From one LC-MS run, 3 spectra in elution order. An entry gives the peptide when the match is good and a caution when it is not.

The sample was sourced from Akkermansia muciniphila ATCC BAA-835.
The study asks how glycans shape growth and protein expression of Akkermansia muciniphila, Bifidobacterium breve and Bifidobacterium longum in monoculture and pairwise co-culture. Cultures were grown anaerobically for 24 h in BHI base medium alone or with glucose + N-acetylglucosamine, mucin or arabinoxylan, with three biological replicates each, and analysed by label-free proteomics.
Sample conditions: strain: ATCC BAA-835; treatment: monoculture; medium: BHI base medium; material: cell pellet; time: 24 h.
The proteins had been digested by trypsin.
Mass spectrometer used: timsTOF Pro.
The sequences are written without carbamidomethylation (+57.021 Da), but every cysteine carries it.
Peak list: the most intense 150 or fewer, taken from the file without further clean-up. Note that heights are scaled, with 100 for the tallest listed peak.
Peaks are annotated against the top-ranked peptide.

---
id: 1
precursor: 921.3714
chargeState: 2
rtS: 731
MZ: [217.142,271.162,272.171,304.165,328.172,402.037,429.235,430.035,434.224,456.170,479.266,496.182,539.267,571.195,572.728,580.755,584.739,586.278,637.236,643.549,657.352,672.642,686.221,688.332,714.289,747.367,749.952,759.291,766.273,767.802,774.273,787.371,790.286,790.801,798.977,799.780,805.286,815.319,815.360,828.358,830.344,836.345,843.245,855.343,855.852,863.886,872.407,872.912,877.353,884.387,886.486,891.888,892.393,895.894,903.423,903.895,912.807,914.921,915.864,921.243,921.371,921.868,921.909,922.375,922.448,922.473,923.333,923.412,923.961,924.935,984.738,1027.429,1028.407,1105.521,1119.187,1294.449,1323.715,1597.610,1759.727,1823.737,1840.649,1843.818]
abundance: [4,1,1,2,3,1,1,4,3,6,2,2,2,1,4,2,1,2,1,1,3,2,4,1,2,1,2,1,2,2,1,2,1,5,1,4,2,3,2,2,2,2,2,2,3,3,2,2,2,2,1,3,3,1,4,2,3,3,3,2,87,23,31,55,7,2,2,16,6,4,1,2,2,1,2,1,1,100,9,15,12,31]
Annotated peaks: y2 +ER = 304.165; y8 = 1027.429; y13 = 1597.610; y14²⁺ +L = 855.852; b7 = 815.319; y13-NH3²⁺ = 790.801; precursor²⁺ = 921.371; int(PNED) = 456.170; precursor²⁺ 13C = 921.868
Candidates, best first:
  MLPNEDDDSCM[+15.9949]TLER: 80%

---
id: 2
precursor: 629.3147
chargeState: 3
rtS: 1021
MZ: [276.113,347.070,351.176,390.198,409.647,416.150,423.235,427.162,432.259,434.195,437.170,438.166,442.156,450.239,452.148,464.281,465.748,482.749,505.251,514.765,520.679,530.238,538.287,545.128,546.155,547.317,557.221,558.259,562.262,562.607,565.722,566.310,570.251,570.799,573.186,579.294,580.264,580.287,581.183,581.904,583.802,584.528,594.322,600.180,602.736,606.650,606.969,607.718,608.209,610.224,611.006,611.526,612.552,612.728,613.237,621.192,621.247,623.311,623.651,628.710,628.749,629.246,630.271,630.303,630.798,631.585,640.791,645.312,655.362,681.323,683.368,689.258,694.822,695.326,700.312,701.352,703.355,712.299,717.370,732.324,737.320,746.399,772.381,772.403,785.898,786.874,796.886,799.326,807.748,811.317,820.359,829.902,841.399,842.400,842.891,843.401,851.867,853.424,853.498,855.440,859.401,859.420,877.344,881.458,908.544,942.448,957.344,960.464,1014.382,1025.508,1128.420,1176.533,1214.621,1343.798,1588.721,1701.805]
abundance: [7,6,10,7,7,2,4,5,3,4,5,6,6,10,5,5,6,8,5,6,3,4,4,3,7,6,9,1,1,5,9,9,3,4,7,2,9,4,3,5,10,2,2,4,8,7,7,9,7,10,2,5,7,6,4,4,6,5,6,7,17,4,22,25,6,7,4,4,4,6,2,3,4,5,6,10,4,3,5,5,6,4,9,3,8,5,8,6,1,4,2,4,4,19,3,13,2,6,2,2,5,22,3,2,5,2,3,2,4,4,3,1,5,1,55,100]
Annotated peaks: y4 = 538.287; y5 +Y = 701.352; y5²⁺ = 351.176; y6 +A = 772.381; y7 +S = 859.420; y8 +T = 960.464; y9²⁺ +Y = 562.262; y11²⁺ +HQ = 694.822; y13 +AE = 1588.721; y14 +L = 1701.805; y7-H2O = 841.399; y7-NH3 = 842.400; y8-H2O = 942.448; y14-NH3²⁺ = 842.891; b9-H2O²⁺ = 505.251; precursor-H2O³⁺ = 623.311; int(YDY) = 442.156; precursor-H2O³⁺ 13C = 623.651; y11²⁺ 13C = 695.326; y7-NH3 13C = 843.401
Candidates, best first:
  ALLAEHQYTSAYDYLK: 99%
Precursor error: -1.9 ppm | Organism: Akkermansia muciniphila

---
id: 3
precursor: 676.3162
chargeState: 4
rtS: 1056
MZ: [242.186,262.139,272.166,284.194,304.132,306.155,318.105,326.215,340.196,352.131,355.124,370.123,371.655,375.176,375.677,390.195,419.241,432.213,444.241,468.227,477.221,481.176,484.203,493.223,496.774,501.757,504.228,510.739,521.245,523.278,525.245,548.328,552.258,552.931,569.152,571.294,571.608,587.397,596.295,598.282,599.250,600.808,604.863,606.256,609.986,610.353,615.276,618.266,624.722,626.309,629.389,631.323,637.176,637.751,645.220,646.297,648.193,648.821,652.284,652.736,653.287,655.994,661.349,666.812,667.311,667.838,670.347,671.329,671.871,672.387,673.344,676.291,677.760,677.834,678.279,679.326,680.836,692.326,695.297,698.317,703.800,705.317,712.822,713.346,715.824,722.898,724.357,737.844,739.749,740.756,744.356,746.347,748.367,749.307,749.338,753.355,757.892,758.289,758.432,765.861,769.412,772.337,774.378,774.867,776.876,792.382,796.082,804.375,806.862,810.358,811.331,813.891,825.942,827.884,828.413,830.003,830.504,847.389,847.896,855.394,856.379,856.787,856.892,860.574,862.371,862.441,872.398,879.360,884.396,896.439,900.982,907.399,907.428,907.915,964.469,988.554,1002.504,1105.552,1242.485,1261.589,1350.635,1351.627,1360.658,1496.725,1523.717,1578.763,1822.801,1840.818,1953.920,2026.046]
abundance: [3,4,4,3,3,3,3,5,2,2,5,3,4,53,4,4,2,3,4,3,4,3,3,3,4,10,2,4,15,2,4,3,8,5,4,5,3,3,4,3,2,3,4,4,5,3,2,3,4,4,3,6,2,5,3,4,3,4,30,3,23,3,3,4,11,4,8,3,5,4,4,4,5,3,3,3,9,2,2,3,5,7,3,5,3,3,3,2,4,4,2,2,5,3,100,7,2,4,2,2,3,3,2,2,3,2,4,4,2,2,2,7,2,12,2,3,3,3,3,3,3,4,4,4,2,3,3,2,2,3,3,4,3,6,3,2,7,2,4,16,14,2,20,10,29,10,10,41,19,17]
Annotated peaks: y4 = 521.245; y5 +M = 652.284; y6 +P = 749.338; y6²⁺ = 375.176; y7 +L = 862.441; b2 +LK = 242.186; b4 +SD = 444.241; b11 = 1261.589; b12 +V = 1360.658; b12²⁺ = 680.836; b13 +Y = 1523.717; b14²⁺ +M = 827.884; b14³⁺ = 552.258; b15²⁺ +G = 856.379; b16 +E = 1840.818; b17 +L = 1953.920; y4-NH3 = 504.228; y12-NH3²⁺ = 712.822; b13-H2O²⁺ = 753.355; b15-H2O²⁺ = 847.389; b16-H2O = 1822.801; precursor²⁺ = 1351.627; int(YMG) = 352.131; int(YMGE) = 481.176; y6²⁺ 13C = 375.677; y5 13C = 653.287; b15-H2O²⁺ 13C = 847.896
Candidates, best first:
  LKSDNESKEETVYMGELPMMTNR: 99%
Precursor error: -1.5 ppm | Organism: Akkermansia muciniphila